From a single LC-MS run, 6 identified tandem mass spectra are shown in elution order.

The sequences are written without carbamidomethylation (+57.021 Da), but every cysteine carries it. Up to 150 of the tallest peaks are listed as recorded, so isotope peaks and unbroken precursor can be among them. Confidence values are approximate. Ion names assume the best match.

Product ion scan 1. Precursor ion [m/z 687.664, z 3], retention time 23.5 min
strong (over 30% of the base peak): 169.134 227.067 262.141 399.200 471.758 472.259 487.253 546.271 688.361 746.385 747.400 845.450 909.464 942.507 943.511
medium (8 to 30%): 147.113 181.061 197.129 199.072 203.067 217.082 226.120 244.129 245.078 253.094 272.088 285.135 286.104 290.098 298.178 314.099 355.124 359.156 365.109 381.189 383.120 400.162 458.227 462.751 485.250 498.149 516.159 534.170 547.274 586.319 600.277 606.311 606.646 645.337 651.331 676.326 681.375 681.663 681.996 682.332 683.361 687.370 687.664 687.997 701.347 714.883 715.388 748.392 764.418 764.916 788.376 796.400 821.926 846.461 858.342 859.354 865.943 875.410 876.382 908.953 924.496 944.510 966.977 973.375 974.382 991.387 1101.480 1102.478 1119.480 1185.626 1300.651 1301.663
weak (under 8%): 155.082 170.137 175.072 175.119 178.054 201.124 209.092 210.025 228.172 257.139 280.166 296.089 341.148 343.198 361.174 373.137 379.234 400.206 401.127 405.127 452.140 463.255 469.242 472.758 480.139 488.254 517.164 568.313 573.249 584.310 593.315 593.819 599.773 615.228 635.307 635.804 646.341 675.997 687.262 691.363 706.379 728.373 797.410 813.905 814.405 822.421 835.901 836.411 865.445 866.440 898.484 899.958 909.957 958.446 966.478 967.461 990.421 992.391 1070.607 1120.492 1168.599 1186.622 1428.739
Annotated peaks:
746.385: y6
942.507: y8
943.511: y8 13C
169.134: internal PV-CO
845.450: y7
546.271: y4
471.758: y8++
399.200: y3
487.253: internal KDDK
472.259: y8++ 13C
227.067: b2-H2O
262.141: y2
314.099: b3-H2O
516.159: b5-H2O
681.996: parent-NH3+++
645.337: y5
973.375: b9-H2O
245.078: b2
1101.480: b10-H2O
764.916: y13++ 13C
858.342: b8-H2O
714.883: y12++
197.129: internal PV
253.094: internal HD
681.663: parent-H2O+++
147.113: y1
290.098: internal DSS
846.461: y7 13C
458.227: internal DVKD
764.418: y13++
359.156: internal KDD
908.953: y16++
715.388: y12++ 13C
217.082: a2
944.510: y8 13C2
244.129: y2-H2O
547.274: y4 13C
606.646: y16+++ 13C
462.751: y8-H2O++
272.088: internal DSS-H2O
400.162: internal FHD
682.332: parent-NH3+++ 13C
865.943: y15++ 13C
534.170: b5
285.135: internal FH
687.664: parent+++
821.926: y14++
991.387: b9
1300.651: y11
1119.480: b10
974.382: b9-H2O 13C
687.997: parent+++ 13C
485.250: internal TVFH
1102.478: b10-H2O 13C
606.311: y16+++
681.375: internal PVTVFH
1185.626: y10
381.189: y3-H2O
298.178: internal PVT
924.496: y8-H2O
1301.663: y11 13C
203.067: internal DS
1070.607: y9
899.958: y16-H2O++
865.445: y15++
1120.492: b10 13C
175.072: internal SS
866.440: y15++ 13C2
992.391: b9 13C
584.310: y10-H2O++
228.172: internal VK
488.254: internal KDDK 13C
517.164: b5-H2O 13C
593.819: y10++ 13C
343.198: internal DVK
646.341: y5 13C
966.478: y17++
472.758: y8++ 13C2
615.228: b6-H2O
593.315: y10++
463.255: y8-H2O++ 13C
599.773: b11-H2O++
201.124: internal VT
728.373: y6-H2O
400.206: y3 13C
257.139: internal FH-CO
405.127: internal DSSD
170.137: internal PV-CO 13C
1186.622: y10 13C
1428.739: y12
1168.599: y10-NH3
401.127: b4-H2O
280.166: internal PVT-H2O
822.421: y14++ 13C
Potential peptides:
  EDSSDVKDDKPVTVFHDK - 99%
Calculated mass: 2059.9698 Da | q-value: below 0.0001

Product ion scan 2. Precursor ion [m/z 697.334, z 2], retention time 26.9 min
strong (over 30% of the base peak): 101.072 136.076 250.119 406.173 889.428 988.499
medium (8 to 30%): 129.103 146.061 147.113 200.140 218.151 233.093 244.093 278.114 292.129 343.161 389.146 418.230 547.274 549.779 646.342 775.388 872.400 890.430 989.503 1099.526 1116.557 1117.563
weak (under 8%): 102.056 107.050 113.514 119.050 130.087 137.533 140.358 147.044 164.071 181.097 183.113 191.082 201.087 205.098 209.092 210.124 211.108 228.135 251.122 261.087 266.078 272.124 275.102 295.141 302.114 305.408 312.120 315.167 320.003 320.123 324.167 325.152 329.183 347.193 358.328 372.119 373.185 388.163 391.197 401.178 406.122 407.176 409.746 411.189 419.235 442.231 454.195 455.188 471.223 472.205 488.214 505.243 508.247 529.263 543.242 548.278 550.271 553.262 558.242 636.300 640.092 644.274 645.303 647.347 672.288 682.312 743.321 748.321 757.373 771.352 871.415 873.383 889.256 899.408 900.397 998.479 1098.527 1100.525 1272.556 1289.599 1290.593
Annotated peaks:
250.119: a2
889.428: y8
136.076: immonium Y
406.173: b3
988.499: y9
101.072: immonium Q
547.274: y5
418.230: y4
278.114: b2
218.151: y2
646.342: y6
1116.557: y10
1099.526: y10-NH3
890.430: y8 13C
200.140: y2-H2O
989.503: y9 13C
343.161: internal VNE
292.129: internal YQ
129.103: y1-H2O
147.113: y1
775.388: y7
244.093: internal NE
549.779: y10-H2O++
389.146: b3-NH3
872.400: y8-NH3
1117.563: y10 13C
329.183: y3-H2O
472.205: internal NEVE
251.122: a2 13C
407.176: b3 13C
388.163: b3-H2O
529.263: y5-H2O
325.152: internal VNE-H2O
347.193: y3
261.087: b2-NH3
130.087: y1-NH3
228.135: internal QV
1100.525: y10-NH3 13C
757.373: y7-H2O
505.243: b4
550.271: y10-NH3++
201.087: internal EA
272.124: internal AEA
102.056: immonium E
419.235: y4 13C
548.278: y5 13C
647.347: y6 13C
442.231: internal VNEV
488.214: b4-NH3
748.321: b6
391.197: internal YQV
471.223: internal QVNE
871.415: y8-H2O
Potential peptides:
  NYQVNEVEAEAK - 99%
Calculated mass: 1392.6521 Da | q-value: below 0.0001

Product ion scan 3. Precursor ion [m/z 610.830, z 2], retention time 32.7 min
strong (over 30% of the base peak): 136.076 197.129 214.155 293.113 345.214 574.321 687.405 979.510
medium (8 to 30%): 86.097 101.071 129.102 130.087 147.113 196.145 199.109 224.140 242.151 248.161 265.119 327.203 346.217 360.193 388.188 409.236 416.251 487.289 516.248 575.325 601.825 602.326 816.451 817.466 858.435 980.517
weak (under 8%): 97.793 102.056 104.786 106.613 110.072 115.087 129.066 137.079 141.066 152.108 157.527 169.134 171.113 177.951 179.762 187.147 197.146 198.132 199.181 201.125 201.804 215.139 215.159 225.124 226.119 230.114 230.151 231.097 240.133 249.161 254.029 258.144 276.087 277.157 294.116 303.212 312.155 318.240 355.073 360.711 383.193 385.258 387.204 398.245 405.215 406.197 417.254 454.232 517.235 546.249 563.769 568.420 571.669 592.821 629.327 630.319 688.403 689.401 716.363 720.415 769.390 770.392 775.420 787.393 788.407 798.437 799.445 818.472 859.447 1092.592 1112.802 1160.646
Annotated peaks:
136.076: immonium Y
345.214: y3
214.155: a2
574.321: y6
293.113: internal YE
687.405: y7
979.510: y9
816.451: y8
601.825: parent-H2O++
147.113: y1
416.251: y4
86.097: immonium L/I
224.140: b2-H2O
242.151: b2
980.517: y9 13C
388.188: b3-NH3
858.435: b8-H2O
129.102: y1-H2O
130.087: y1-NH3
602.326: parent-H2O++ 13C
487.289: y5
516.248: b4-H2O
248.161: y2
199.109: internal PT
101.071: a1
346.217: y3 13C
327.203: y3-H2O
265.119: internal YE-CO
575.325: y6 13C
102.056: immonium E
517.235: b4-NH3
137.079: immonium Y 13C
387.204: b3-H2O
787.393: b7-H2O
225.124: b2-NH3
688.403: y7 13C
215.159: a2 13C
171.113: internal PT-CO
230.114: internal SAA
629.327: b5-H2O
1092.592: y10
405.215: b3
230.151: y2-H2O
201.125: internal IS
716.363: b6-H2O
406.197: internal LYE
630.319: b5-NH3
799.445: y8-H2O 13C
417.254: y4 13C
798.437: y8-H2O
689.401: y7 13C2
249.161: internal LY-CO
240.133: internal AAP
294.116: internal YE 13C
398.245: y4-H2O
277.157: internal LY
Potential peptides:
  QLYEISAAPTK - 99%
Calculated mass: 1219.6449 Da | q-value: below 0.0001
Probable co-eluting peptide: AATEVAQTELPPTHPIR (3+, m/z 610.99): y3 385.258, y6 720.415, y7 817.466, y10 1160.646

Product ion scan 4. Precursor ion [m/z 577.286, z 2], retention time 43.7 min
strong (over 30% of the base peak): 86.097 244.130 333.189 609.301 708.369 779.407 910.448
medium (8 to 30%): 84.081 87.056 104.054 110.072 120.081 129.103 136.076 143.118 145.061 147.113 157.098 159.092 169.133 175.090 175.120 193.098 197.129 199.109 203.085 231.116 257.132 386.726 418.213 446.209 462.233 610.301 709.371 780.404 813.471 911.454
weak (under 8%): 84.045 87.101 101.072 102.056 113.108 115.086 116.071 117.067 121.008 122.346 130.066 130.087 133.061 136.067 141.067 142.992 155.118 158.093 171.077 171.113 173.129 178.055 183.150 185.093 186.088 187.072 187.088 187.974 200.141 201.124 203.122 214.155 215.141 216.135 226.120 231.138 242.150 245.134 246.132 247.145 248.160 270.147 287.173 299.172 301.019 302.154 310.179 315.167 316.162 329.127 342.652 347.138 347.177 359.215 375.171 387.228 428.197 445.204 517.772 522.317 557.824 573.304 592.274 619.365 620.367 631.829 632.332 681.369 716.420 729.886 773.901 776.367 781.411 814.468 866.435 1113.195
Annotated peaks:
779.407: y7
708.369: y6
910.448: y8
609.301: y5
244.130: b3
333.189: y3
175.120: y1
120.081: immonium F
129.103: internal GV-CO
104.054: immonium M
911.454: y8 13C
462.233: y4
780.404: y7 13C
203.085: internal MA
709.371: y6 13C
157.098: internal GV
143.118: internal AV-CO
446.209: b5
418.213: a5
145.061: b2
610.301: y5 13C
175.090: internal MA-CO
231.116: internal VM
375.171: b4
216.135: a3
428.197: b5-H2O
302.154: internal VMA
84.045: immonium E-H2O
203.122: internal VM-CO
592.274: y5-NH3
158.093: y1-NH3
117.067: a2
171.113: internal AV
102.056: immonium E
316.162: y3-NH3
347.177: a4
226.120: b3-H2O
187.072: internal EG
247.145: internal VF
445.204: y4-NH3
781.411: y7 13C2
245.134: b3 13C
Potential peptides:
  SGVMAVFEGTR - 99%
Calculated mass: 1152.5597 Da | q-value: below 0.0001

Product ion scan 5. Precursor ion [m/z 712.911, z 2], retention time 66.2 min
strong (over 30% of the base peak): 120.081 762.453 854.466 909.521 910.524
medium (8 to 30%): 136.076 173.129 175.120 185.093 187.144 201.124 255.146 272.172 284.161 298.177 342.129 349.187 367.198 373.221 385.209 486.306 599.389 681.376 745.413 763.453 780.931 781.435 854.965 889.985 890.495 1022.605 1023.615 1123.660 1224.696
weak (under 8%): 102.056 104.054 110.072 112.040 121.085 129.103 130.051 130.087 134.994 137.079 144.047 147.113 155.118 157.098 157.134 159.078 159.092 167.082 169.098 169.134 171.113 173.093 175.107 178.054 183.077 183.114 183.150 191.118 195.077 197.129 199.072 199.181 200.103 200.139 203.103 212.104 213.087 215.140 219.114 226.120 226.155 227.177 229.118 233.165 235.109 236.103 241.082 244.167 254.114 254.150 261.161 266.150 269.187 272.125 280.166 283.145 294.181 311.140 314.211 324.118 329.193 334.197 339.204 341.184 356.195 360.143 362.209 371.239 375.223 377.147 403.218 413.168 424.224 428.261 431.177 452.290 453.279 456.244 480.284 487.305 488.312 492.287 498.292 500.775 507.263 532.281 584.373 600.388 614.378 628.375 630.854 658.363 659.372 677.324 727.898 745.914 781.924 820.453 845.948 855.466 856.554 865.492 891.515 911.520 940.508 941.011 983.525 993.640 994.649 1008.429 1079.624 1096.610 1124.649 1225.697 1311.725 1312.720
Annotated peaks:
909.521: y7
762.453: y6
120.081: immonium F
910.524: y7 13C
1022.605: y8
373.221: y3
599.389: y5
385.209: b4-H2O
272.172: y2
486.306: y4
1123.660: y9
201.124: b2
175.120: y1
1224.696: y10
1023.615: y8 13C
763.453: y6 13C
136.076: immonium Y
187.144: internal TI-CO
185.093: internal TT-H2O
255.146: y2-NH3
284.161: b3-H2O
173.129: a2
215.140: internal TI
424.224: internal IFY
261.161: internal IF
403.218: b4
1311.725: y11
183.114: b2-H2O
197.129: internal TI-H2O
227.177: internal LL
1225.697: y10 13C
1312.720: y11 13C
233.165: internal IF-CO
600.388: y5 13C
121.085: immonium F 13C
911.520: y7 13C2
203.103: internal TT
891.515: y7-H2O
283.145: internal FY-CO
498.292: b5-H2O
362.209: internal TIF
356.195: y3-NH3
311.140: internal FY
137.079: immonium Y 13C
175.107: internal TT-CO
375.223: a4
199.181: internal LL-CO
Potential peptides:
  LSTTIFYLLTPR - 99%
Calculated mass: 1423.8075 Da | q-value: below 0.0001

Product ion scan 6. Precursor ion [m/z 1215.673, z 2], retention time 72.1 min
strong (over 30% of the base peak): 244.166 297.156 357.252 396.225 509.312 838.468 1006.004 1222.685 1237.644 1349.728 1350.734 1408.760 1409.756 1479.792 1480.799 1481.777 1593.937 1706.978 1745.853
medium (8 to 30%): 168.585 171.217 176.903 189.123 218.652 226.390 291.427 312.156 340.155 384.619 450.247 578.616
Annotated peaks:
297.156: internal PAQ
244.166: y2
1480.799: y13 13C
1409.756: y12 13C
396.225: internal PAQV
1479.792: y13
509.312: internal PAQVI
1408.760: y12
1222.685: y11
357.252: y3
838.468: b8
450.247: internal NHVV
312.156: b3-H2O
Potential peptides:
  EVTPAQVILAWSTLDNHVVIPK - 90%
Calculated mass: 2429.3318 Da | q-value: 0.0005

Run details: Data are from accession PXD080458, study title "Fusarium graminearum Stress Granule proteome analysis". The sample analysed here came from Fusarium graminearum. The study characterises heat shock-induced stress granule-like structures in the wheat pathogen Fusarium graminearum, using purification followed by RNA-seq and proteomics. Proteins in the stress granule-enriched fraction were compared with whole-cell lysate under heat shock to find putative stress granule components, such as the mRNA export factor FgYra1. Digestion of the proteins employed trypsin. Tandem mass spectra were obtained on Q Exactive.